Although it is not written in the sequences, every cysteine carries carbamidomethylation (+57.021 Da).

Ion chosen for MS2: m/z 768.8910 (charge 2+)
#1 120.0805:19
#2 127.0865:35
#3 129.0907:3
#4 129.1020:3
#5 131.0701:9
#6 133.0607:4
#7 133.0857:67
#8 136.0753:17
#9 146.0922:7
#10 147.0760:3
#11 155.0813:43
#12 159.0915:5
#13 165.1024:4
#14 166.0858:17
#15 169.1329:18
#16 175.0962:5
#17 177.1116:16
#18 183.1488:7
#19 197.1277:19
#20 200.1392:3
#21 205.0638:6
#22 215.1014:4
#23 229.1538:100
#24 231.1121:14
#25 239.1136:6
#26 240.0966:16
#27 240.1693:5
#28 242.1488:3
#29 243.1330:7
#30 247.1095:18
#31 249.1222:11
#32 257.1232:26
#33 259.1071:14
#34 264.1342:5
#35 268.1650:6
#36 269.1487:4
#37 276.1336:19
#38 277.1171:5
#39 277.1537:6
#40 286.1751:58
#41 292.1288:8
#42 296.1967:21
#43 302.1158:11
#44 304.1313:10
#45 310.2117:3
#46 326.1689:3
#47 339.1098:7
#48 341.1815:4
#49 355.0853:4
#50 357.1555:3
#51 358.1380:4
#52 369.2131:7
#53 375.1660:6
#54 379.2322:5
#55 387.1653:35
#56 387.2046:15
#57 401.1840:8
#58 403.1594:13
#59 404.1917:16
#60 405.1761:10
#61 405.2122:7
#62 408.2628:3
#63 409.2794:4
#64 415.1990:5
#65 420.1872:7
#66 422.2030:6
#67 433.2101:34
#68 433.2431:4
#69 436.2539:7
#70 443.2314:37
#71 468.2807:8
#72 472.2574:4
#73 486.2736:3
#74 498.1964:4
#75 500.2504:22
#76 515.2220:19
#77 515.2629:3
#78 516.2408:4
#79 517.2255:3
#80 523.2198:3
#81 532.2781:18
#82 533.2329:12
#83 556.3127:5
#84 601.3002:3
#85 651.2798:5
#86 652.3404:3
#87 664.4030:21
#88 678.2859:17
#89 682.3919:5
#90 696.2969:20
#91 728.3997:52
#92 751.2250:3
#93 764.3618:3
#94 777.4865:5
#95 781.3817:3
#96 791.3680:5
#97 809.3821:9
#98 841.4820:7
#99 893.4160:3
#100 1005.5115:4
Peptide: EFQQYLPVVM(+15.99)GPL
Chance of being right: 99%
Theoretical neutral mass: 1535.7694 Da | Mass error: -1.3 ppm | Intensity explained: 54% | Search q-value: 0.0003 | Protein's organism: Homo sapiens | Observed mass: 1535.767 Da
Fragment annotation: 120.0805 = Imm-F | 136.0753 = Imm-Y | 229.1538 = y2 | 249.1222 = a2 | 259.1071 = b2-H2O | 268.1650 = y3-H2O | 277.1171 = b2 | 286.1751 = y3 | 296.1967 = internal PVV | 302.1158 = internal M(+15.99)GP | 304.1313 = internal VM(+15.99)G | 310.2117 = internal LPV | 369.2131 = y4-CH4SO | 387.1653 = b3-H2O | 401.1840 = internal VM(+15.99)GP | 404.1917 = internal FQQ | 405.1761 = b3 | 405.2122 = internal QYL | 409.2794 = internal LPVV | 415.1990 = y4-H2O | 420.1872 = internal QQY | 433.2101 = y4 | 443.2314 = internal PVVM(+15.99) | 468.2807 = y5-CH4SO | 500.2504 = internal PVVM(+15.99)G | 515.2220 = b4-H2O | 532.2781 = y5 | 533.2329 = b4 | 664.4030 = y7-CH4SO | 678.2859 = b5-H2O | 696.2969 = b5 | 728.3997 = y7 | 777.4865 = y8-CH4SO | 781.3817 = a6 | 791.3680 = b6-H2O | 809.3821 = b6 | 841.4820 = y8

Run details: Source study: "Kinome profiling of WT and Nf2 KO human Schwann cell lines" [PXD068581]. The sample is from Homo sapiens. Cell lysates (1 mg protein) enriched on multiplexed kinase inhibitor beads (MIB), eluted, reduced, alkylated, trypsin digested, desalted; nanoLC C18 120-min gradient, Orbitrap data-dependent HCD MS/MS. Conditions of this sample: strain: hTERT ipn02.3 2lambda Schwann cell line; material: cultured Schwann cells; genotype: NF2 knockout; clone: NF2 knockout clone 3; medium: DMEM with 10% fetal bovine serum; extract: multiplexed kinase inhibitor bead (MIB) enrichment. The digesting enzyme was trypsin. The mass spectrometer used was Q Exactive HF, with HCD as the fragmentation method.